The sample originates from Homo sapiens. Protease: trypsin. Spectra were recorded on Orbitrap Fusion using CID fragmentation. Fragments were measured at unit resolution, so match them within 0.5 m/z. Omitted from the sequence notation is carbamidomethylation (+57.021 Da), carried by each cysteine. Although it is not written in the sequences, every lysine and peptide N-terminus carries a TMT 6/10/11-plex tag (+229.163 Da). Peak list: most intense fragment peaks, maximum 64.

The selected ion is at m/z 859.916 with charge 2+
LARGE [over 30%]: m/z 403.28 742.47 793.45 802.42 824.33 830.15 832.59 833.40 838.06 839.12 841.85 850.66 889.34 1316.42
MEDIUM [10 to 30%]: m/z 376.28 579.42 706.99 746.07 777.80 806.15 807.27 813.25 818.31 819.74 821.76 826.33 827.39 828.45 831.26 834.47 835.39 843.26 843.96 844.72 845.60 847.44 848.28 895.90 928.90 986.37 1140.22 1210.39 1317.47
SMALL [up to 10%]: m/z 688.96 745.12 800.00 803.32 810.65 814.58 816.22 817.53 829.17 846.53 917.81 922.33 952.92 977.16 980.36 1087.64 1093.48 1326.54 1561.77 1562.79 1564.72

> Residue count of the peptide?
Its length is 13 residues.

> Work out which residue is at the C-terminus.
Aspartate, written D.

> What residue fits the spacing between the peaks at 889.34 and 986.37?
Measured gap 97.03 versus residue mass 97.05: a match to proline (P).

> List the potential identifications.
YGEYFPGTGDLRD
Probability correct: 0.99

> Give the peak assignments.
403.28 y3; 830.15 y8; 1326.54 y12; 579.42 b3; 742.47 b4; 889.34 b5; 986.37 b6; 1316.42 b10; 793.45 b12 2+; 850.66 precursor-H2O 2+; 831.26 y8 iso1; 1317.47 b10 iso1

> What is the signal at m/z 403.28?
m/z: 403.28 | Ion: y3 | Description: the last 3 residues (LRD), charge 1+

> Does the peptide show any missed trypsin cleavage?
Missed cleavages: 1; C-terminal to R12.